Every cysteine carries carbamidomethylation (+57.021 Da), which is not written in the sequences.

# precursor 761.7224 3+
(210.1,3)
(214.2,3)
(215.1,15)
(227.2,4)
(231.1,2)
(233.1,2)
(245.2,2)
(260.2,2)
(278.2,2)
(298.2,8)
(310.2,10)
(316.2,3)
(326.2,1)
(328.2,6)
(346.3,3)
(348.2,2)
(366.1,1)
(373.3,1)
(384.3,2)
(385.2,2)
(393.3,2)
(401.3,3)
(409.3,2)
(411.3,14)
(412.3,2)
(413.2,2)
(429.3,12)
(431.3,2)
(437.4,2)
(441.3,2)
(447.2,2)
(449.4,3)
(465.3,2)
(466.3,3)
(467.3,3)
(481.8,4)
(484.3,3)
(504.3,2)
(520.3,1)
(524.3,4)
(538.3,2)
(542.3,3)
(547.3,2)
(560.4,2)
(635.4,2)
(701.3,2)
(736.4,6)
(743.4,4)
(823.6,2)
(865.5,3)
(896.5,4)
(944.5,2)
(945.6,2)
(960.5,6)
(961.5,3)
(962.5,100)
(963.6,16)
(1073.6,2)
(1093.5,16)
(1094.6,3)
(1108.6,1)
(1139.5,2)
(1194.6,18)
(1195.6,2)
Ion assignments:
y11-H2O+++ or y11-NH3+++	429.3
b5	635.4
b14-H2O++	736.4
y7	865.5
y8	962.5
y8 isotope	963.6
Rank 1: YQKSQGMASLNLPAVSWKM[+15.9949]K - probable
PTMs: oxidation on M19; Chemical formula: C101H163N27O29S2; Calculated monoisotopic mass: 2282.1551 Da; Intensity explained: 40%; Bond coverage: 3 of 19; Stretches of unproven order: Y1-Q5, G6-L12, A14-K20

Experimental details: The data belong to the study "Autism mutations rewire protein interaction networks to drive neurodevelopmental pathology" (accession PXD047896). Species of origin: Homo sapiens. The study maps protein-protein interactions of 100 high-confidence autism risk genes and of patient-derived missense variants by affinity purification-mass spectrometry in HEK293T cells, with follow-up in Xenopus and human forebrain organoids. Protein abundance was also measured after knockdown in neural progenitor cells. The sample: method: Orbitrap Fusion Lumos, label-free. Enzyme used for proteolysis: trypsin. Dissociation method: HCD. Fragment tolerance: 0.5 m/z.